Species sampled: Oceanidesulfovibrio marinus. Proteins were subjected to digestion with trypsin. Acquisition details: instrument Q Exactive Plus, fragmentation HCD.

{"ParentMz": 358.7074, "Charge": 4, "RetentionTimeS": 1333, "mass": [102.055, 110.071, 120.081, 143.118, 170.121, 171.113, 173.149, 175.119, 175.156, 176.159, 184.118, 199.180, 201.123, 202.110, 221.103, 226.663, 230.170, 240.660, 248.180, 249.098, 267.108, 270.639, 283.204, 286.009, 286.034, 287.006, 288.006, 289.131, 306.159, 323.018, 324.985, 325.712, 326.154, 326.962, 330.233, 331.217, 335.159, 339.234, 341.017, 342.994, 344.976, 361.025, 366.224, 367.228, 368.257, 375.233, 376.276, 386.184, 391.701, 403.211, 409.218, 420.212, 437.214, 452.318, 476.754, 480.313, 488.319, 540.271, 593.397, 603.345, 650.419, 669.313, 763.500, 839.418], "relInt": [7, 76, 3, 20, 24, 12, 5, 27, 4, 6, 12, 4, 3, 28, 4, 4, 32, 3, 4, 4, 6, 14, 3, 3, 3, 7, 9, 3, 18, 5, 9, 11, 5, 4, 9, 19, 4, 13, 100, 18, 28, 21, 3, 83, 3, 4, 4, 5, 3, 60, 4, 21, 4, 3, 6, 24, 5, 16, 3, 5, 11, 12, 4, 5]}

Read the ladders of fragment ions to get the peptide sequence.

A neutral mass of 1430.800 Da follows from the precursor at m/z 358.7074 with charge 4+.

y ladder, starting at 19.018 for water plus a proton, read from the C-terminus:
y1 175.119: +156.101 = R
y2 306.159: +131.040 = M
y3 403.211: +97.052 = P
y4 540.271: +137.060 = H
y5 669.313: +129.042 = E
y7 839.418: +170.105 = a gap that may be A + V, or G + L/I (this step gives no order)
Final y -> MH+: 592.39 = a gap (residues unknown)

b series read N-terminus first; origin at a proton (1.007):
b1 367.228: +366.221 = H with the terminal +229.16
b2 480.313: +113.085 = L/I
b3 593.397: +113.084 = L/I
b4 650.419: +57.022 = G
b5 763.500: +113.081 = L/I

The sequence assigned to this spectrum is [TMT6plex]-HILGLEHPMR, and its computed mass is 1430.802 Da. These steps cannot tell L from I.

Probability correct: 0.99
Fragment annotation: 175.119 = y1, 306.159 = y2, 403.211 = y3, 202.110 = y3++, 540.271 = y4, 270.639 = y4++, 669.313 = y5, 335.159 = y5++, 391.701 = y6++, 839.418 = y7, 420.212 = y7++, 476.754 = y8++, 367.228 = b1, 184.118 = b1++, 480.313 = b2, 240.660 = b2++, 593.397 = b3, 650.419 = b4, 325.712 = b4++, 763.500 = b5, 289.131 = y2-NH3, 386.184 = y3-NH3, 326.154 = y5-H2O++, 339.234 = a1, 452.318 = a2, 143.118 = internal LG-CO, 171.113 = internal LG, 249.098 = internal EH-H2O, 267.108 = internal EH, 437.214 = internal GLEH, 102.055 = imm. E, 110.071 = imm. H, 230.170 = intact tag